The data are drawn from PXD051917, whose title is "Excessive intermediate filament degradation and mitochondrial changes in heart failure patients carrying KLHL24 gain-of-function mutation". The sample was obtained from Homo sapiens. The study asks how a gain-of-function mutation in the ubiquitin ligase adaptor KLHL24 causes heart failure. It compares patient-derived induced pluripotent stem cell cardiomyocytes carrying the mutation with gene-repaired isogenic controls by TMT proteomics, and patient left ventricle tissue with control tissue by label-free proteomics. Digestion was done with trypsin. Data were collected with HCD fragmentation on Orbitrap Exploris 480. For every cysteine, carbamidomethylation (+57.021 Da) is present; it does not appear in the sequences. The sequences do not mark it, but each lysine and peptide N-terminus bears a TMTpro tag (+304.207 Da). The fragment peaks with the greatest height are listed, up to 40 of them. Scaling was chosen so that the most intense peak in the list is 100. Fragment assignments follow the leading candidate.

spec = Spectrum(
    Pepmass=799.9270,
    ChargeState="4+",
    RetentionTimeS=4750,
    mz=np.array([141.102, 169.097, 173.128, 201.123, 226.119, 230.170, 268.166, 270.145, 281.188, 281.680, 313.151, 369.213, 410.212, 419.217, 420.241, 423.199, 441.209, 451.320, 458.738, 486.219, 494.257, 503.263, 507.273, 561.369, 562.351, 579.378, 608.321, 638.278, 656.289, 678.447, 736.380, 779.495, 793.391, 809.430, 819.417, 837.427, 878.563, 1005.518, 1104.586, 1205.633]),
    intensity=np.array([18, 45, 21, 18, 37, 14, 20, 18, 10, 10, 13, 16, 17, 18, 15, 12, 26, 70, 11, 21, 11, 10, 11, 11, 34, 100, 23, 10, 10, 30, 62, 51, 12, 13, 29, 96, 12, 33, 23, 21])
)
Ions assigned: 451.32 = y1, 579.38 = y2, 678.45 = y3, 779.50 = y4, 878.56 = y5, 420.24 = b1, 507.27 = b2, 608.32 = b3, 736.38 = b4, 837.43 = b5, 1005.52 = b7, 1104.59 = b8, 1205.63 = b9, 561.37 = y2-H2O, 562.35 = y2-NH3, 281.68 = y2-NH3++, 819.42 = b5-H2O, 809.43 = a5, 141.10 = int(PA-CO), 169.10 = int(PA), 173.13 = int(VT-CO), 201.12 = int(VT), 226.12 = int(PQ), 268.17 = int(PAV), 270.15 = int(TPA), 313.15 = int(PQS), 369.21 = int(TPAV), 441.21 = int(PQSQ), 486.22 = int(PATTD)
Matches: {"DSTQTPAVTPQSQPATTDSTVTVQK": "confident, 99%"}
Mods: only the fixed ones; Chemical formula: C123[13C]14H228N32[15N]4O50; Precursor mass error: +1.0 ppm; Source protein: Carnitine O-palmitoyltransferase 2, mitochondrial (CPT2, P23786); Residues: 390-414